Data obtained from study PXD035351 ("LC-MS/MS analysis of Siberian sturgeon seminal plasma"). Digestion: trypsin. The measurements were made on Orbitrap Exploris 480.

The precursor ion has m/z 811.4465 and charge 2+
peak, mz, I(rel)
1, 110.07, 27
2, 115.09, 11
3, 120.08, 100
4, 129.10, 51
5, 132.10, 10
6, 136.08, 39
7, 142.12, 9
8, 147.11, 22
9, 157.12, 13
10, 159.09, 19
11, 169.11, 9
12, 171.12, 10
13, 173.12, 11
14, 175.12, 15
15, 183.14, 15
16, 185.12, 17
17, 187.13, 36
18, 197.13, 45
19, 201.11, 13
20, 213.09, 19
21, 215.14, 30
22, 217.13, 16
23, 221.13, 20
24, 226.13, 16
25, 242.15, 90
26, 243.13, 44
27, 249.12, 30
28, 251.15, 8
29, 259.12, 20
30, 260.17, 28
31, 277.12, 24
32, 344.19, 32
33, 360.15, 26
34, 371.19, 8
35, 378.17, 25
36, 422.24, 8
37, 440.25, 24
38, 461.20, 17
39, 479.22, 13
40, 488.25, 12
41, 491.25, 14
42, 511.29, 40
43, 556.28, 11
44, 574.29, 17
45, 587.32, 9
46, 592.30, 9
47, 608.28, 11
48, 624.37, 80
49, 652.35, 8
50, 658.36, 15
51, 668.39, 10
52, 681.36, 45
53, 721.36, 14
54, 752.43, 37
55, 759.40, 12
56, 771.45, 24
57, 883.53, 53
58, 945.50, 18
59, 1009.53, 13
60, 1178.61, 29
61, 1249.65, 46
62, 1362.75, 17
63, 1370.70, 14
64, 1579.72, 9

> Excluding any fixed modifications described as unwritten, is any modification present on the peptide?
No reportable modification.

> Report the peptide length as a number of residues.
14 residues in total.

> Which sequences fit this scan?
ITFETFPDKVAIQL
Reliability: 99%
Next best: -

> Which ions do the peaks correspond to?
[(132.10, "y1"), (883.53, "y8"), (215.14, "b2"), (491.25, "b4"), (592.30, "b5"), (1178.61, "b10"), (1249.65, "b11"), (1362.75, "b12"), (242.15, "y2-H2O"), (197.13, "b2-H2O"), (574.29, "b5-H2O"), (721.36, "b6-H2O"), (360.15, "int(FPD)"), (378.17, "int(TFE)"), (440.25, "int(PDKV)"), (461.20, "int(TFPD)"), (479.22, "int(TFET)"), (488.25, "int(FPDK)"), (511.29, "int(PDKVA)"), (624.37, "int(PDKVAI)"), (120.08, "F immonium")]

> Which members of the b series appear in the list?
b2, b4, b5, b10, b11 and b12.

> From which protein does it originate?
Alpha-1,4 glucan phosphorylase (PYGL, A0AAD8CXU4, Acipenser oxyrinchus), residues 320 to 333.

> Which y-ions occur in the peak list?
y1 and y8.